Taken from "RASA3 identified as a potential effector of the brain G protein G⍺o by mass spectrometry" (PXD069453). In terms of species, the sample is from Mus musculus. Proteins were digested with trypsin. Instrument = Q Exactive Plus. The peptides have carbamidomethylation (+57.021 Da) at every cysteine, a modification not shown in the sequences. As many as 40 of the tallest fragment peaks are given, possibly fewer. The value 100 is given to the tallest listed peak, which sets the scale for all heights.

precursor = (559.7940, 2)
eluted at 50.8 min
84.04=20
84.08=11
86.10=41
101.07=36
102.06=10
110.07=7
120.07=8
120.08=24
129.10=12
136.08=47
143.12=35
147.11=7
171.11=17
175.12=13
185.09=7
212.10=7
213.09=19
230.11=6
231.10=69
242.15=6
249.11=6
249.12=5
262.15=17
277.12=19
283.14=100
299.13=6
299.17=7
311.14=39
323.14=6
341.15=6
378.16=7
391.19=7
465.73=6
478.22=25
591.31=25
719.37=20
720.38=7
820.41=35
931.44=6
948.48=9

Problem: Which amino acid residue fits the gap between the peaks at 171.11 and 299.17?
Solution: Measured gap 128.06 versus residue mass 128.06: a match to glutamine (Q).

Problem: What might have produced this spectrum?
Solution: GLQTQLSESR, probability 99%

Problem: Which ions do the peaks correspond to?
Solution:
- 84.04: immonium E-H2O
- 86.10: immonium L/I
- 101.07: immonium Q
- 102.06: immonium E
- 143.12: a(2)+
- 171.11: b(2)+
- 175.12: y(1)+
- 262.15: y(2)+
- 299.17: b(3)+
- 391.19: y(3)+
- 465.73: y(8)-H2O++
- 478.22: y(4)+
- 591.31: y(5)+
- 719.37: y(6)+
- 820.41: y(7)+
- 931.44: y(8)-NH3+
- 948.48: y(8)+